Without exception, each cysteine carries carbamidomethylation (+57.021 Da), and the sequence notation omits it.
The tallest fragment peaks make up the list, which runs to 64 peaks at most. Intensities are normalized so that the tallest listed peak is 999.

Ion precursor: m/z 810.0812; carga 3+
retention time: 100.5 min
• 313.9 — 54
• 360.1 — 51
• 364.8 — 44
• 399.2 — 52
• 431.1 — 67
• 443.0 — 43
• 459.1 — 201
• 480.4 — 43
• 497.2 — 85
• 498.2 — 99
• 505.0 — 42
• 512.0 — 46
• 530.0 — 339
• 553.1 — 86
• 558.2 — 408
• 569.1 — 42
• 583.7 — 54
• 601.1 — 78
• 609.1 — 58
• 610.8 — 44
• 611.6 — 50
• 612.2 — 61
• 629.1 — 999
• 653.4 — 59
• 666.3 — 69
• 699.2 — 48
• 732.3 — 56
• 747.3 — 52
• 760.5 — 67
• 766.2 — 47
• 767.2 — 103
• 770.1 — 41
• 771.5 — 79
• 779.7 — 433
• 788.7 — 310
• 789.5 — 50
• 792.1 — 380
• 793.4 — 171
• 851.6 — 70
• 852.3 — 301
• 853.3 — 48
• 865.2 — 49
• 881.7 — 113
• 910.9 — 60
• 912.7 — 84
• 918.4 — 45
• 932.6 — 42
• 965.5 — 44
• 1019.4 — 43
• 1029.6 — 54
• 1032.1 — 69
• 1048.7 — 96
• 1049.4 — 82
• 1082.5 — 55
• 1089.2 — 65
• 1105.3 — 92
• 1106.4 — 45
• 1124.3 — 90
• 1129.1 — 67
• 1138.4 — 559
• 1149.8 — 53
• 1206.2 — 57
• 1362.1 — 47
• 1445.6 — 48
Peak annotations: {"y6": 666.3, "y8 +GE": 852.3, "y9 +I": 965.5, "b3 +AEI": 313.9, "b7": 699.2, "b10 +DQY": 1105.3, "b14++": 732.3, "b15++ +I": 788.7, "b17++ +GE": 881.7, "b22++": 1138.4, "y17-H2O++": 912.7, "b5-H2O": 497.2, "b5-NH3": 498.2, "b6-NH3": 569.1, "b14-H2O": 1445.6, "b15-H2O++": 779.7, "a6": 558.2, "y11-H2O++ or b10++": 553.1, "y10-NH3 or y20-NH3++": 1049.4, "y8 isotope": 853.3, "b10 isotope": 1106.4}
Sequence: AEISNAIDQYVTGTIGEGEDLVK[Label:13C(6)]
Match confidence: high
Close rivals: none
Calculated monoisotopic mass: 2427.2112 Da | Mass error: +4.3 ppm | Share of listed intensity explained: 42% | Backbone bonds with an ion: 7 of 22 | From protein: Bifunctional purine biosynthesis protein ATIC (Atic, Q9CWJ9) | Protein positions: 485-507 | Measured neutral mass: 2427.222 Da

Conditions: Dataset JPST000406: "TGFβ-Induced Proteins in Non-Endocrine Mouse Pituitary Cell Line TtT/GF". The sample was sourced from Mus musculus. Recorded for this sample: strain: TtT/GF; material: cultured cells; silac mix: vehicle (light) and SB431542 TGFβ receptor I inhibitor (heavy); fraction: fraction 1. Digestion of the proteins employed trypsin. These spectra were measured on LTQ Orbitrap. Fragment m/z values are accurate only to about 0.5.